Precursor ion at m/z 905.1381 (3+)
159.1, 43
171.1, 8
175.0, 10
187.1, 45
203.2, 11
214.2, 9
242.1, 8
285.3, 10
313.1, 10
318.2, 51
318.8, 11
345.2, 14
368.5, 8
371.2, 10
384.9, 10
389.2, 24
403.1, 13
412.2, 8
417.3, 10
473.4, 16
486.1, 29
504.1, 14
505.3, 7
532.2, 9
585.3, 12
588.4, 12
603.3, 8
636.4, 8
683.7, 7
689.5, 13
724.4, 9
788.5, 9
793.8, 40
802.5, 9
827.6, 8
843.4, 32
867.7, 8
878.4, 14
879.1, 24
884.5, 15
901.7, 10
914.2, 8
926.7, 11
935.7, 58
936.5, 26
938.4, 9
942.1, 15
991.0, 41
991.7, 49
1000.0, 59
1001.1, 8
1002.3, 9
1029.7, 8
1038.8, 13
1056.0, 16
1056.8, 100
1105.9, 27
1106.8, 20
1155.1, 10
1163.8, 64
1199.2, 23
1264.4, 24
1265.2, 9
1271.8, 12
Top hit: SVMADVLQNAVNEANQQIVTDKGLR
Assignment confidence: almost certain
Close rivals: none found
Backbone bonds with an ion: 17 of 24; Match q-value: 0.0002; Organism: Methylorubrum extorquens
Fragment matches: 159.1 a2, 175.0 y1, 187.1 b2, 318.2 b3, 345.2 y3, 371.2 b4-H2O, 389.2 b4, 473.4 y4, 585.3 b6-H2O, 588.4 y5, 603.3 b6, 636.4 y11^2, 689.5 y6, 788.5 y7, 793.8 y14^2, 878.4 y16^2, 884.5 y8-NH3, 901.7 y8, 935.7 y17^2, 1029.7 y9, 1056.0 y19^2, 1105.9 y20^2, 1264.4 y23^2, 1271.8 y11

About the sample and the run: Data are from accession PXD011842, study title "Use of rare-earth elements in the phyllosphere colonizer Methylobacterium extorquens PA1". Source organism: Methylorubrum extorquens PA1. Sample conditions: strain: PA1; material: bacterial cells. Cleavage enzyme: trypsin. Fragment spectra were generated by HCD and measured on Orbitrap Fusion. The fragment scans are low resolution (about ±0.5 m/z).